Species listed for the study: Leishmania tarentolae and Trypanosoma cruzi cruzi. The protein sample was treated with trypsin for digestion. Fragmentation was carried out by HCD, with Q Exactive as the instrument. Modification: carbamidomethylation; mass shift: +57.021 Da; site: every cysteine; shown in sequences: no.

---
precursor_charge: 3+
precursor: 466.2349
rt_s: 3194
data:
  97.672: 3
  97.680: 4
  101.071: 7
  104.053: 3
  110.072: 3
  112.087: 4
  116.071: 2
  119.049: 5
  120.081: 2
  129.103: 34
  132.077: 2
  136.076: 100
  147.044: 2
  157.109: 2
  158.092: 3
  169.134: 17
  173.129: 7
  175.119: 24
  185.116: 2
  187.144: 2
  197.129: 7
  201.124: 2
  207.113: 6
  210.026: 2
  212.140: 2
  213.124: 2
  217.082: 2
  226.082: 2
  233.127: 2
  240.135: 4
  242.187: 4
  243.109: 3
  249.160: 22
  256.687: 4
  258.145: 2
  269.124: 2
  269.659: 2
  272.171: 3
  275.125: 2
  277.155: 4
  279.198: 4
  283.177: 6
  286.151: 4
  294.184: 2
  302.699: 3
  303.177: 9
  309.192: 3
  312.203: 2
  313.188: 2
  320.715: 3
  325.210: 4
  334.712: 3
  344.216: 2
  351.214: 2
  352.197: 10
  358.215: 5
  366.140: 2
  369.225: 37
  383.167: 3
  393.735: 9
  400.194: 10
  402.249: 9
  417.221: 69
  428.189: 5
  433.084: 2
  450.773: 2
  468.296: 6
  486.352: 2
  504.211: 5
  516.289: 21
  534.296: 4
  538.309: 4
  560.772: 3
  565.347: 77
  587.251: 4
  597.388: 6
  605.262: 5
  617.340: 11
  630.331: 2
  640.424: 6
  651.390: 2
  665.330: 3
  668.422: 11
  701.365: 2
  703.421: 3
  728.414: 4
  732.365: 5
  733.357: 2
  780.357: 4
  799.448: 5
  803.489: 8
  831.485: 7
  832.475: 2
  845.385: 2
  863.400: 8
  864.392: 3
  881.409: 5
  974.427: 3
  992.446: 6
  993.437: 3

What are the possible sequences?
YLKEMDTVNQR, almost certain

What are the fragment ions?
Imm-Q 101.071, Imm-M 104.053, Imm-R-NH3 112.087, Imm-Y 136.076, y1-H2O 157.109, y1-NH3 158.092, internal-TV-CO 173.129, y1 175.119, internal-TV 201.124, internal-DT 217.082, internal-KE-H2O 240.135, internal-LK 242.187, internal-NQ 243.109, a2 249.160, internal-KE 258.145, b2 277.155, y2-NH3 286.151, y2 303.177, y3-NH3 400.194, y3 417.221, internal-KEMD 504.211, y4 516.289, b4 534.296, y9 2+ 560.772, y5 617.340, b5 665.330, y6 732.365, b6 780.357, y7-H2O 845.385, y7 863.400, b7-NH3 864.392, b7 881.409, y8-H2O 974.427, y8 992.446

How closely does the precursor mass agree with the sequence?
theoretical_mz=466.2345; error=+0.9 ppm.

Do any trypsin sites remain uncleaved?
The count is 1, after K3.